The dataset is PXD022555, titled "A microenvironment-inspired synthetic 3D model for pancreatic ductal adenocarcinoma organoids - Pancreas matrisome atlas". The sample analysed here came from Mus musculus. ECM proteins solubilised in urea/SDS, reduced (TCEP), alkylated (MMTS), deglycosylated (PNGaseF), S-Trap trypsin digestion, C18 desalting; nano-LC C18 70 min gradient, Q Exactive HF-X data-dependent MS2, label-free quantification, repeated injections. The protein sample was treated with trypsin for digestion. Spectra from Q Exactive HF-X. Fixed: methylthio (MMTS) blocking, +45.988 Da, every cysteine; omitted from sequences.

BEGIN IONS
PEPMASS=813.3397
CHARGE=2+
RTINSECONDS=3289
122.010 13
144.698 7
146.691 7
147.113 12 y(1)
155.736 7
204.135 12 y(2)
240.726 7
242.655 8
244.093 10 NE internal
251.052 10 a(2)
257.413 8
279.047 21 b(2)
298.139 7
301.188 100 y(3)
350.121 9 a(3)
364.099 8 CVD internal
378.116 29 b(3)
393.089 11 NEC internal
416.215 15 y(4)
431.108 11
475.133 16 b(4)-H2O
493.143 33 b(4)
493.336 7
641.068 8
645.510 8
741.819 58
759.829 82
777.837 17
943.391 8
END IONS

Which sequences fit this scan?
(+27.99)-TCVDINECVLDPGK
Posterior probability: 90%

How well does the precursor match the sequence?
The expected m/z is 813.3375, making the error +2.7 ppm.